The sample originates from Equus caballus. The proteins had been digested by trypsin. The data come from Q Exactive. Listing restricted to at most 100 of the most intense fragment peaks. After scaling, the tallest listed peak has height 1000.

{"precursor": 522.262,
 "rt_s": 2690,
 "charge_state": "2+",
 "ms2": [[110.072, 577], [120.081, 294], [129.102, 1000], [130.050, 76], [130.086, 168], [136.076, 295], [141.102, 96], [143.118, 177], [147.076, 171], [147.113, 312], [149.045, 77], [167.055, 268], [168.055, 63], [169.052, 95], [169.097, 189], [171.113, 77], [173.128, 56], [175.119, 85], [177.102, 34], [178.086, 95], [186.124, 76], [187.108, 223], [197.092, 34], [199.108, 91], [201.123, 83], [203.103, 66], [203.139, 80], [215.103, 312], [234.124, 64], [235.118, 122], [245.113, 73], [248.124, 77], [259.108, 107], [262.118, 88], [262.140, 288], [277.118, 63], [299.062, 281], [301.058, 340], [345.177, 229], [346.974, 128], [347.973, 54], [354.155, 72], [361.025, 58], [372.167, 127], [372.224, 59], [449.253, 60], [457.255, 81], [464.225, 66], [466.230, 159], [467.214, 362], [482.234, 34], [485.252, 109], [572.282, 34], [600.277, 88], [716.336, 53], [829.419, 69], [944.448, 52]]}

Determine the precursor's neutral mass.
1042.509 Da, which is the difference m/z − 1.00728 multiplied by 2.

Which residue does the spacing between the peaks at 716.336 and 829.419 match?
Measured gap 113.083 versus residue mass 113.084: a match to leucine or isoleucine (L/I).

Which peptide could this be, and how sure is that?
VDLSFHPTQ
Assignment confidence: firm

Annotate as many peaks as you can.
m/z 110.072: Imm-H
m/z 120.081: Imm-F
m/z 130.050: y(1)-NH3
m/z 147.076: y(1)
m/z 187.108: a(2)
m/z 197.092: b(2)-H2O
m/z 215.103: b(2)
m/z 248.124: y(2)
m/z 345.177: y(3)
m/z 354.155: internal SFH-H2O
m/z 372.167: internal SFH
m/z 464.225: y(4)-H2O
m/z 482.234: y(4)
m/z 485.252: internal LSFH
m/z 716.336: y(6)
m/z 829.419: y(7)
m/z 944.448: y(8)

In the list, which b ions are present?
b2.

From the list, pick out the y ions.
y1, y2, y3, y4, y6, y7 and y8.